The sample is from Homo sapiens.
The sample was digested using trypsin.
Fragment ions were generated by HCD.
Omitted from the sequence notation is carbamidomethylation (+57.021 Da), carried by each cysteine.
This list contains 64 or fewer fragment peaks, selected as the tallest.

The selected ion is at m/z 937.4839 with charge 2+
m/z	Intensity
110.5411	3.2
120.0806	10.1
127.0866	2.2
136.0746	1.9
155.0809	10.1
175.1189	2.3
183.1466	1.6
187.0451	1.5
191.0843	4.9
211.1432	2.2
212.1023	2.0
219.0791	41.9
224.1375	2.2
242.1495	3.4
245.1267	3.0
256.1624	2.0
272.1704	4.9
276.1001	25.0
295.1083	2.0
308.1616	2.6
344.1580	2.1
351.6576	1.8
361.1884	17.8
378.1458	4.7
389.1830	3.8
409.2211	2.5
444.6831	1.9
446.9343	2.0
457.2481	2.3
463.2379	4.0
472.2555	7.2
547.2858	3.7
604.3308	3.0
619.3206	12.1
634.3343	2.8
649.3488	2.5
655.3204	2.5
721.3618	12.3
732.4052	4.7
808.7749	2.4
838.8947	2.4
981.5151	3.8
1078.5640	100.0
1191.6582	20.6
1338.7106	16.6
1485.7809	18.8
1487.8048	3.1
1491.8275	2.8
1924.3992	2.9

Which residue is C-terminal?
R (arginine).

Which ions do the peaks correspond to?
y1 +R 175.1189, y2 +P 272.1704, y6 634.3343, y7 +S 721.3618, y9 +FI 981.5151, y10 +P 1078.5640, y11 +L 1191.6582, y12 +F 1338.7106, y13 +F 1485.7809, b2 +M(ox)A 219.0791, b3 +G 276.1001, b4 +I 389.1830, b2-CH4SO 155.0809, b3-CH4SO 212.1023, b5-CH4SO 472.2555, b6-CH4SO 619.3206, b7-CH4SO 732.4052, a2 191.0843, a4 361.1884, internal LP-CO 183.1466, internal LP 211.1432, internal AGI 242.1495, internal PF 245.1267, imm F 120.0806

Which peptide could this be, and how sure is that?
M(ox)AGIFFLPFISSGFAPR, high, 99%

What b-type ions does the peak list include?
b2, b3 and b4.

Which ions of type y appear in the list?
y1, y2, y6, y7, y9, y10, y11, y12 and y13.